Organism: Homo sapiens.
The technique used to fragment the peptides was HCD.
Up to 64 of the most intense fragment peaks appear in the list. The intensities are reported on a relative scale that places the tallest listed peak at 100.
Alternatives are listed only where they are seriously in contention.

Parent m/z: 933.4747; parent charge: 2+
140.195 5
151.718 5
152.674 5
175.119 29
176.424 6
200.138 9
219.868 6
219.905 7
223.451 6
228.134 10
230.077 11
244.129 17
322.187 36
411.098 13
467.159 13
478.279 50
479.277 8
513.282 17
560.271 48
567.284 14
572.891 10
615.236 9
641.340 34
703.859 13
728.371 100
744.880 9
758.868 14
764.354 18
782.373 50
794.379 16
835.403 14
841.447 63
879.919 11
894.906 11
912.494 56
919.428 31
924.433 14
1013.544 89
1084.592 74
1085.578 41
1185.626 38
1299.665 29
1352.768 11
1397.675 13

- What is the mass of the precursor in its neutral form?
  1864.935 Da [(m/z − 1.00728) × 2].

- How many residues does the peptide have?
  17 amino acid residues.

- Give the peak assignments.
  175.119 [y(1)], 322.187 [y(2)], 478.279 [y(4)], 641.340 [y(5)], 728.371 [y(6)], 841.447 [y(7)], 912.494 [y(8)], 1013.544 [y(9)], 1084.592 [y(10)], 1185.626 [y(11)], 1299.665 [y(12)], 567.284 [b(5)], 782.373 [b(7)], 1397.675 [y(13)-NH3], 764.354 [b(7)-H2O], 835.403 [b(8)-H2O], 200.138 [int(IN-CO)], 228.134 [int(IN)], 230.077 [int(ND)], 244.129 [int(ATA)]

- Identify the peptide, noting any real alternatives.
  [Gln->pyro-Glu]-QLINDNTATALSYGVFR - 0.99

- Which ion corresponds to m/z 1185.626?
  What appears at m/z 1185.626 is y(11), namely the last 11 residues (TATALSYGVFR), charge 1+.

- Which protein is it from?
  Hypoxia up-regulated protein 1 (HYOU1, Q9Y4L1), residues 201 to 217.